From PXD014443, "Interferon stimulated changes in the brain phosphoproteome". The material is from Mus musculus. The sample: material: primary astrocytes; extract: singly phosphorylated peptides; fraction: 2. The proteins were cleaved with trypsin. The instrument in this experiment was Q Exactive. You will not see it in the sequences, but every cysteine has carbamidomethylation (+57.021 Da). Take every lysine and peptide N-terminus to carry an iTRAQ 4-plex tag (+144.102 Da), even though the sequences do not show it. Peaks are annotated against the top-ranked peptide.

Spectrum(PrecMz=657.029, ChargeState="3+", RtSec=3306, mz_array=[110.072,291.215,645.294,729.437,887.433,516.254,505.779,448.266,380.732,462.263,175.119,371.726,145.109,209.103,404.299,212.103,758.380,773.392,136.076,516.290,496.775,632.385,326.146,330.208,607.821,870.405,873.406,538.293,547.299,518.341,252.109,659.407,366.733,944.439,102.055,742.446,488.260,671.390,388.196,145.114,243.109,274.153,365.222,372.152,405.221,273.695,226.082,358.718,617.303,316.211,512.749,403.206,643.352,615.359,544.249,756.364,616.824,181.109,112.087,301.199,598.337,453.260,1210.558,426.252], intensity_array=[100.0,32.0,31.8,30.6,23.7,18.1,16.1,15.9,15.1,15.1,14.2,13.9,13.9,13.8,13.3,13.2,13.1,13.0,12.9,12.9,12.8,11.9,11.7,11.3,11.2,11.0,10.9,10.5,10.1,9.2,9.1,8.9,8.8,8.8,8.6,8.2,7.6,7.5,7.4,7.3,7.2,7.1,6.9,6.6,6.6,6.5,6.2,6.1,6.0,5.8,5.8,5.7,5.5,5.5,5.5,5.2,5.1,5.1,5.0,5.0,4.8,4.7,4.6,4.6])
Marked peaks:
y(1): 291.215
y(5): 729.437
b(6)(2+): 505.779
b(4)(2+): 380.732
b(5)(2+): 462.263
b(4)-H2O(2+): 371.726
intact tag: 145.109
y(2): 404.299
Imm-Y: 136.076
b(6)-H2O(2+): 496.775
y(4): 632.385
int(PNN): 326.146
b(3)(2+): 330.208
b(7)-H2O(2+): 547.299
y(3): 518.341
b(3): 659.407
Imm-E: 102.055
b(4)-H2O: 742.446
y(5)(2+): 365.222
y(4)-NH3: 615.359
b(5)-H2O(2+): 453.260
Potential peptides:
1. NKQTYSTEPNNLK: secure
Modifications: only the fixed ones
Calculated mass: 1968.0642 Da
Share of listed intensity explained: 36%
Cleavages seen: 9 of 12
Species: Mus musculus
Precursor neutral mass: 1968.065 Da
Order taken from the database: N1-Q3, T7-E8